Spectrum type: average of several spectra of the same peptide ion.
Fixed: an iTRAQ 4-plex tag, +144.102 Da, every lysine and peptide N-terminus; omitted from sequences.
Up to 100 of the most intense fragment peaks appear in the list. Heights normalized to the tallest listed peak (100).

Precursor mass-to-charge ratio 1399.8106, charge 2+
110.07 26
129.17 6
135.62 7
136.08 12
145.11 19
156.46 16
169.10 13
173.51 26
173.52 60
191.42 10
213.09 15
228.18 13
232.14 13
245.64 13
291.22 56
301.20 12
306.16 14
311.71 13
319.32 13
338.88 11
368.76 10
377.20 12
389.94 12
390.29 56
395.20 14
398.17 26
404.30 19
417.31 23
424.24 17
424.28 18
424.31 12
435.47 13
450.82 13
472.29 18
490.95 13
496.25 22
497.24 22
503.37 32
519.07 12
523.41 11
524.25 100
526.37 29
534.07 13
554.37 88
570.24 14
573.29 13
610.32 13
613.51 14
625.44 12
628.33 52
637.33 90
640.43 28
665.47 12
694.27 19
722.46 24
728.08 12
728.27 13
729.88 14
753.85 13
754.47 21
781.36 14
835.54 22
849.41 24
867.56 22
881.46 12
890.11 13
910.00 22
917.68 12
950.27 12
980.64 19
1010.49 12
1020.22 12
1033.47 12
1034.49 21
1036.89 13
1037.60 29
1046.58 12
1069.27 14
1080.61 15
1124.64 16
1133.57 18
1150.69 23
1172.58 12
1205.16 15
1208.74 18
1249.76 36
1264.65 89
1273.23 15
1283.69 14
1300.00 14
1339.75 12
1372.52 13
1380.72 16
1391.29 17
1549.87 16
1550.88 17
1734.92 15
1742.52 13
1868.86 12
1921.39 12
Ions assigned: imm(H) 110.07, cleaved tag 145.11, y1 291.22, HPA internal 306.16, y2 390.29, b1 417.31, y3 503.37, a2 526.37, b2 554.37, PEDID internal 570.24, y4 640.43, b4 722.46, y5 754.47, b5 835.54, y6 867.56, b14^2 910.00, y7 980.64, b7 1037.60, b8 1150.69, b19^2 1205.16, y9 1208.74, b9 1249.76, p-NH3^2 1391.29, y12 1549.87, y12 13C 1550.88
Leading candidate: KHPALSDIVPEDIDILNHLVK
Certainty: 99%
Also possible: none close
Molecular formula: C119[13C]9H212N31[15N]3O35
Matched intensity: 33%
Bond coverage: 15 of 20

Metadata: The sample was obtained from Plasmodium falciparum. Fragmentation by HCD.